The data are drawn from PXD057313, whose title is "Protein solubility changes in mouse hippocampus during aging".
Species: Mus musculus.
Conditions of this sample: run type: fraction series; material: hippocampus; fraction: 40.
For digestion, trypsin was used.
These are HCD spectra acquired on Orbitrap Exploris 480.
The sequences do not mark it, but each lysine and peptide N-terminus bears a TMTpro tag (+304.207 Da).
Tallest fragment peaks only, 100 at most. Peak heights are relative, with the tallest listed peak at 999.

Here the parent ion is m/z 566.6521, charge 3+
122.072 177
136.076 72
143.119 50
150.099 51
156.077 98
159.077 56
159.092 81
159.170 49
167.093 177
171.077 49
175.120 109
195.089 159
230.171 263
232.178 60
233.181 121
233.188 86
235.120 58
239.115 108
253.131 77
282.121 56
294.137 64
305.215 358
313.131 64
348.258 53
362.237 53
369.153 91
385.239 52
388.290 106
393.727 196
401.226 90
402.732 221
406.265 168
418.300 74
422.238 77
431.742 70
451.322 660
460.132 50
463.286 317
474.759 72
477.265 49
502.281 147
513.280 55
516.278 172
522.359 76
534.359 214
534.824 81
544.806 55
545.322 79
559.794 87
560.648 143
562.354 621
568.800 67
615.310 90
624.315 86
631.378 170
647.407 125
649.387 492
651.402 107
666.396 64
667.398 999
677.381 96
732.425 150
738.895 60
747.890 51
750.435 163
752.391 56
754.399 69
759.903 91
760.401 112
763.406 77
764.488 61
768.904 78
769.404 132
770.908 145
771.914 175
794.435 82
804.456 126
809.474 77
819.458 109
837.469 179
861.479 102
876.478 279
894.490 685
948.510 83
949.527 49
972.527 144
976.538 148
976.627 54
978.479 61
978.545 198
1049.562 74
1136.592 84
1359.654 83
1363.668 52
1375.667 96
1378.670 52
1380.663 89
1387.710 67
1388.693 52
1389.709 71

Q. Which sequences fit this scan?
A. TGVSTSGHTDK (99%)

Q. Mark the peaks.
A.
y1 451.322
y3 667.398
y4 804.456
y4(2+) 402.732
y5 861.479
y6 948.510
y6(2+) 474.759
y7 1049.562
y8 1136.592
y8(2+) 568.800
b1 406.265
b2 463.286
b3 562.354
b4 649.387
b5 750.435
b6 837.469
b7 894.490
b8(2+) 516.278
b10(2+) 624.315
y4-18(2+) 393.727
y5-18(2+) 422.238
y8-18(2+) 559.794
b4-18 631.378
b5-18 732.425
b6-18 819.458
b7-18 876.478
b10-18(2+) 615.310
a3 534.359
a6 809.474
p-18(3+) 560.648
int GH-28 167.093
int GH 195.089
int HT 239.115
int SGH 282.121
cleaved tag 305.215